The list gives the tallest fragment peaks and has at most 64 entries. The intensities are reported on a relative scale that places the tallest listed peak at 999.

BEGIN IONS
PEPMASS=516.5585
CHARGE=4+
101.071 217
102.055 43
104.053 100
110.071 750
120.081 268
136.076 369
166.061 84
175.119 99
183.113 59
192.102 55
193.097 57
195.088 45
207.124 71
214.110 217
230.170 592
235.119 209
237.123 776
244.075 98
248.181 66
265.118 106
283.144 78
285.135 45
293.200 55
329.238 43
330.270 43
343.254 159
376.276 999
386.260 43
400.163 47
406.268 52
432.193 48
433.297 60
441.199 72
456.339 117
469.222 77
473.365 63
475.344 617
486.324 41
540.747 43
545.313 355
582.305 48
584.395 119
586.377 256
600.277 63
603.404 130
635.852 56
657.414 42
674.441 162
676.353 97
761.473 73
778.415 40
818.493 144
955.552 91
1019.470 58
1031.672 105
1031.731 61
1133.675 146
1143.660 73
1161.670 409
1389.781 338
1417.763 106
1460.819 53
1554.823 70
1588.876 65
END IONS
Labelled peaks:
mz,ion
101.071,imm Q
102.055,imm E
104.053,imm M
230.170,intact tag
329.238,b_1
376.276,y_1
475.344,y_2
545.313,b_3
586.377,y_3-NH3
603.404,y_3
657.414,y_4-NH3
674.441,y_4
676.353,b_4
1133.675,a_6
1143.660,b_6-H2O
1161.670,b_6
1389.781,b_8
1460.819,b_9
1588.876,b_10
Peptide call: (tmt)-VSEMQK(tmt)LDAQVK(tmt), 0.99
PTMs: a TMT 6/10/11-plex tag on the N-terminus, a TMT 6/10/11-plex tag on K6 and a TMT 6/10/11-plex tag on K12
Theoretical neutral mass: 2062.2065 Da
Precursor mass error: -0.8 ppm
Intensity explained: 47%
Backbone bonds with an ion: 8 of 11
Source protein: Dolichyl-diphosphooligosaccharide--protein glycosyltransferase subunit 1 (RPN1, P04843)
Position in protein: 548-559
Neutral mass: 2062.205 Da
Stretches of unproven order: S2-E3, Q5-K6, L7-D8

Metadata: Source species: Homo sapiens. Recorded for this sample: material: esophageal biopsy; multiplexed: Barrett's esophagus, paired adjacent normal and non-Barrett's control biopsies. The digesting enzyme was trypsin. The instrument was Q Exactive HF-X. Fragment peaks have been charge-reduced to 1+ wherever their charge could be determined.